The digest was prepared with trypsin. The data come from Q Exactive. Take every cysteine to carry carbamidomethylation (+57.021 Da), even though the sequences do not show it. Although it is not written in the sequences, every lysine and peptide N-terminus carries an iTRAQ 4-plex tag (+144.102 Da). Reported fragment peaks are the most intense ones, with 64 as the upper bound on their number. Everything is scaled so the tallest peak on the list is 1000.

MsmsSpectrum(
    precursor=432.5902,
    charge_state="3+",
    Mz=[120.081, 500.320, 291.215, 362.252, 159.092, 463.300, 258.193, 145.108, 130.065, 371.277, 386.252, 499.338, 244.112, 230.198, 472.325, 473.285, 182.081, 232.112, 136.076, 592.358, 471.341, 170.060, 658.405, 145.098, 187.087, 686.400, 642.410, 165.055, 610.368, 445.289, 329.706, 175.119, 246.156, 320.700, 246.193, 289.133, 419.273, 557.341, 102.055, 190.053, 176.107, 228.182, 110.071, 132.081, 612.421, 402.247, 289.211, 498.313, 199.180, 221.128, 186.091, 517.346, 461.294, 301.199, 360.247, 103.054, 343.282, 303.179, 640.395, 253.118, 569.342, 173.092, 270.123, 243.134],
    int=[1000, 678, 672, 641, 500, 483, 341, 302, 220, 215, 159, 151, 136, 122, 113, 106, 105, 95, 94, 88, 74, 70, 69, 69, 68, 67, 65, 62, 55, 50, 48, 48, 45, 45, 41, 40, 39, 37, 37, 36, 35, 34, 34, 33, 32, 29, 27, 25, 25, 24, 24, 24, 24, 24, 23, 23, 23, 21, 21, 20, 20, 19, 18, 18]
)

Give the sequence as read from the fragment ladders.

Neutral mass 1294.749 Da (precursor m/z 432.5902, 3+).

y ions, from the C-terminus, starting at water plus a proton (19.018):
y1 291.215: +272.197 = K(+144.10)
y2 362.252: +71.037 = A
y3 463.300: +101.048 = T
y4 610.368: +147.068 = F
Interval from the last y ion to the full peptide (MH+): 685.39 = residues not identified by this step

b ions, from the N-terminus, starting at a proton (1.007):
b1 258.193: +257.186 = L/I with the terminal +144.10
b2 371.277: +113.084 = L/I
b3 500.320: +129.043 = E
b4 686.400: +186.080 = W

So the match is IIEWFTAK, and its mass works out to 1294.753 Da. Telling L from I takes more than these masses.

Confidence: 99%
Ion assignments:
120.081,imm(F)
500.320,b3
291.215,y1
362.252,y2
159.092,imm(W)
463.300,y3
258.193,b1
145.108,tag ion
371.277,b2
230.198,a1
472.325,a3
592.358,y4-H2O
658.405,a4
145.098,int. TA-CO
686.400,b4
610.368,y4
445.289,y3-H2O
102.055,imm(E)
343.282,a2
173.092,int. TA
243.134,int. IE